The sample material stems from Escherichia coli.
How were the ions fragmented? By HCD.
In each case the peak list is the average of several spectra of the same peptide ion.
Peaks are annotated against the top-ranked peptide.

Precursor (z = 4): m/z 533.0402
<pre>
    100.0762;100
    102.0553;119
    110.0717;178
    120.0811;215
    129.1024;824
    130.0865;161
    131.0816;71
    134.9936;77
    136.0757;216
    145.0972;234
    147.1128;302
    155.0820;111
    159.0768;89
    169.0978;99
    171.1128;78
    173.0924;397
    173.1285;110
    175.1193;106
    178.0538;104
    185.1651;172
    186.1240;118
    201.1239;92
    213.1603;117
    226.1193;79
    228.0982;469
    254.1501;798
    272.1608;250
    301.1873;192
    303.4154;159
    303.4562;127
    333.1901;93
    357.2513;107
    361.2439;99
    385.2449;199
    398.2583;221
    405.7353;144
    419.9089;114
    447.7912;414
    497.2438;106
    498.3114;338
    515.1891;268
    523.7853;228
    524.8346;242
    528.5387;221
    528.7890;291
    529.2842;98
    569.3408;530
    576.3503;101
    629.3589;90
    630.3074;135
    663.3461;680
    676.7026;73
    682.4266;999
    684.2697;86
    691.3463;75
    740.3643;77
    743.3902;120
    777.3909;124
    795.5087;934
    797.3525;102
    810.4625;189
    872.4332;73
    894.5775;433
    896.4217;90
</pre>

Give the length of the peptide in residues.
A total of 19 residues.

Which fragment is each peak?
147.1128 → y1
301.1873 → y3
576.3503 → y5
810.4625 → y7
405.7353 → y7^2
629.3589 → y11^2
419.9089 → y11^3
676.7026 → y18^3
159.0768 → b2
630.3074 → b6
743.3902 → b7
872.4332 → b8
529.2842 → b10^2
129.1024 → y1-H2O
130.0865 → y1-NH3
186.1240 → y2-H2O
131.0816 → a2
528.5387 → precursor-H2O^4
528.7890 → precursor-NH3^4
497.2438 → int(YVPH)
102.0553 → Imm-E
110.0717 → Imm-H
120.0811 → Imm-F
136.0757 → Imm-Y

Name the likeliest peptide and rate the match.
{"TGDKVELEGKYVPHFKPGK": 0.99}

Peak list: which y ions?
y1, y3, y5, y7, y11 and y18.

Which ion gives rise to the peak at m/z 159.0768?
The peak at m/z 159.0768 is assigned to b2, which represents the first 2 residues (TG), charge 1+.